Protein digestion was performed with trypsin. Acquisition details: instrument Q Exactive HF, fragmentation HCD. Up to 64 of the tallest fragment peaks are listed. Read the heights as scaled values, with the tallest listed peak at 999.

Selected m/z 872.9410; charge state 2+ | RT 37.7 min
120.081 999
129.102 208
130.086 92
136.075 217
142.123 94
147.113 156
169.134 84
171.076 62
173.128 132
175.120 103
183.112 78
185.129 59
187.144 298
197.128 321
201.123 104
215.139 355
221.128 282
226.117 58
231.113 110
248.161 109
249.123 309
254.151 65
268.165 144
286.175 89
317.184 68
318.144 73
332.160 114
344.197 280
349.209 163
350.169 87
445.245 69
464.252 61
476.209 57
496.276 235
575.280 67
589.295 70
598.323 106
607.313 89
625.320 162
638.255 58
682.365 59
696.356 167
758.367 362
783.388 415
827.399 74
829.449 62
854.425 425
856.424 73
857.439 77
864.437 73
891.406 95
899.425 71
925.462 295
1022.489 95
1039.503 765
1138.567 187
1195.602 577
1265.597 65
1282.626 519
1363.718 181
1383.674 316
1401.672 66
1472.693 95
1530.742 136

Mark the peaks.
120.08 imm. F; 129.10 y1-H2O; 130.09 y1-NH3; 147.11 y1; 187.14 a2; 197.13 b2-H2O; 215.14 b2; 221.13 int. TF-CO; 231.11 int. TF-H2O; 248.16 y2; 249.12 int. TF; 332.16 int. TFT-H2O; 344.20 b3-H2O; 349.21 y3; 350.17 int. TFT; 445.25 b4-H2O; 496.28 y4; 589.30 b6-H2O; 607.31 b6; 625.32 y5; 696.36 y6; 783.39 y7; 854.43 y8; 925.46 y9; 1039.50 y10; 1138.57 y11; 1195.60 y12; 1265.60 y13-NH3; 1282.63 y13; 1383.67 y14; 1530.74 y15

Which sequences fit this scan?
  ITFTSGVNAASAEFTTK: high

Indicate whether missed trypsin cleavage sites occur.
No site was missed.

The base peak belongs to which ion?
Assignment for m/z 120.081: imm. F, i.e. the immonium ion of phenylalanine.

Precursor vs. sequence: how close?
Calc. m/z 872.9412, error -0.3 ppm.

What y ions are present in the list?
y1, y2, y3, y4, y5, y6, y7, y8, y9, y10, y11, y12, y13, y14 and y15.